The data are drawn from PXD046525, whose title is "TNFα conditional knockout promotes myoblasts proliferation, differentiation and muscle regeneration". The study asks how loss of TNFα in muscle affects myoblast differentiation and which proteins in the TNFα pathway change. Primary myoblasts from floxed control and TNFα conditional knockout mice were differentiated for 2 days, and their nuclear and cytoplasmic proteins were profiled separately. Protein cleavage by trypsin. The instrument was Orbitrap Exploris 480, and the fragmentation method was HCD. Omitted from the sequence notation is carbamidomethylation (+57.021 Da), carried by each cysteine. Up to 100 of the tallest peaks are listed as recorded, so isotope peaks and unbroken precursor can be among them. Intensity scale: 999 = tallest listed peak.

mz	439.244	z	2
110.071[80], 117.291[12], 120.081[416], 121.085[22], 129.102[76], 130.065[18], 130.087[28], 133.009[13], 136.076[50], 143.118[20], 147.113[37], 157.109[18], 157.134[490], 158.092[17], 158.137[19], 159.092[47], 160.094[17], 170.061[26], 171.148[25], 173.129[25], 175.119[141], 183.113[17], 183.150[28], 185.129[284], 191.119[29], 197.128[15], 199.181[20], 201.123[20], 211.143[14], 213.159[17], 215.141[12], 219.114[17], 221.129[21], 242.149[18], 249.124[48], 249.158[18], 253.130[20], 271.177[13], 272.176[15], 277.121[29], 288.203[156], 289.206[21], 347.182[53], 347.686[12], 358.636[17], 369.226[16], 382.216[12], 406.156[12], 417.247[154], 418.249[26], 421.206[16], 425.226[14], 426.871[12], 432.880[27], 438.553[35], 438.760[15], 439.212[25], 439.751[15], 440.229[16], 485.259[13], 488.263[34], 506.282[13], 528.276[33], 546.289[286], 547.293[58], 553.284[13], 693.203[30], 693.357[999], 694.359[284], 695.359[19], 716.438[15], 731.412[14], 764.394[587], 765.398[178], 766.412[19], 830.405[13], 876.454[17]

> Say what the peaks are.
y1 +R	175.119
y2 +L	288.203
y3 +E	417.247
y4 +E	546.289
y5 +F	693.357
y5++	347.182
y6 +A	764.394
b2 +LA	185.129
y1-H2O	157.109
y1-NH3	158.092
y2-NH3	271.177
y4-H2O	528.276
a2	157.134
int(AF-CO)	191.119
int(AF)	219.114
int(FE-CO)	249.124
int(FE)	277.121
F immonium	120.081
F immonium isotope	121.085
a2 isotope	158.137
y2 isotope	289.206
y5++ isotope	347.686
y3 isotope	418.249
y4 isotope	547.293
y5 isotope	694.359
y5 2nd isotope	695.359
y6 isotope	765.398

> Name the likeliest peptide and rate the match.
LAFEELR
Reliability: confident

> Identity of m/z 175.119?
m/z 175.119 is labelled y1, which refers to the last residue (R), charge 1+.

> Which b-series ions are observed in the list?
b2.

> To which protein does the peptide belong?
Synaptonemal complex protein 1 (Sycp1, Q62209), residues 220 to 226; it is shared, with other genes numbering 1.

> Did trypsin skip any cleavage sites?
No missed sites.